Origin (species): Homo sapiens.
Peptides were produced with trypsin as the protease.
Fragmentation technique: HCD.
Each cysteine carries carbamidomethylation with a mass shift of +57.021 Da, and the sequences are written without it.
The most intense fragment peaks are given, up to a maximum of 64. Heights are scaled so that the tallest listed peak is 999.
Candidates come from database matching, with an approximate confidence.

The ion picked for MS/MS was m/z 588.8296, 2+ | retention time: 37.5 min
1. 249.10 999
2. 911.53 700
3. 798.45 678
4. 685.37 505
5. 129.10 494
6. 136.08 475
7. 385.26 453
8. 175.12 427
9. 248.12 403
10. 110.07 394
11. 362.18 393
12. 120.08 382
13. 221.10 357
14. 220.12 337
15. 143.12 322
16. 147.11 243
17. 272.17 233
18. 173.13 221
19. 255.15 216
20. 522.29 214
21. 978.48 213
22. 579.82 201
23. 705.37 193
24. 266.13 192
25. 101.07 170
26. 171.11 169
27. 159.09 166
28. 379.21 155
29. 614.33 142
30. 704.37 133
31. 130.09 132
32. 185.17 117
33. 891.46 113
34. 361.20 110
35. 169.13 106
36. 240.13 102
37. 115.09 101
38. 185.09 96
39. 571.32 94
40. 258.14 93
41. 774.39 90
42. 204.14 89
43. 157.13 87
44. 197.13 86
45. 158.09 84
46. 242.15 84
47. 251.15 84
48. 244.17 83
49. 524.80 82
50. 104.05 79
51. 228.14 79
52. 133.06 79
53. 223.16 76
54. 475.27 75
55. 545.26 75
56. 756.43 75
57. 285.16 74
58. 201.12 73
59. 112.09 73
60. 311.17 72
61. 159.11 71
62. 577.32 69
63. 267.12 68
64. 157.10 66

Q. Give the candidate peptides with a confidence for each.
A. QHLLANDIPR - secure

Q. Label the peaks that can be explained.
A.
| m/z | ion |
|---|---|
| 101.07 | a1 |
| 110.07 | immonium H |
| 112.09 | immonium R-NH3 |
| 158.09 | y1-NH3 |
| 175.12 | y1 |
| 223.16 | internal HL-CO |
| 248.12 | b2-H2O |
| 249.10 | b2-NH3 |
| 251.15 | internal HL |
| 255.15 | y2-NH3 |
| 266.13 | b2 |
| 272.17 | y2 |
| 361.20 | b3-H2O |
| 362.18 | b3-NH3 |
| 379.21 | b3 |
| 385.26 | y3 |
| 475.27 | b4-NH3 |
| 524.80 | y9^2 |
| 579.82 | parent-H2O^2 |
| 614.33 | y5 |
| 685.37 | y6 |
| 774.39 | b7-H2O |
| 798.45 | y7 |
| 911.53 | y8 |

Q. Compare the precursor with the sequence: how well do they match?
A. The error is +3.0 ppm, given a calculated m/z of 588.8278.

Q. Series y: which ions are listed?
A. y1, y2, y3, y5, y6, y7, y8 and y9.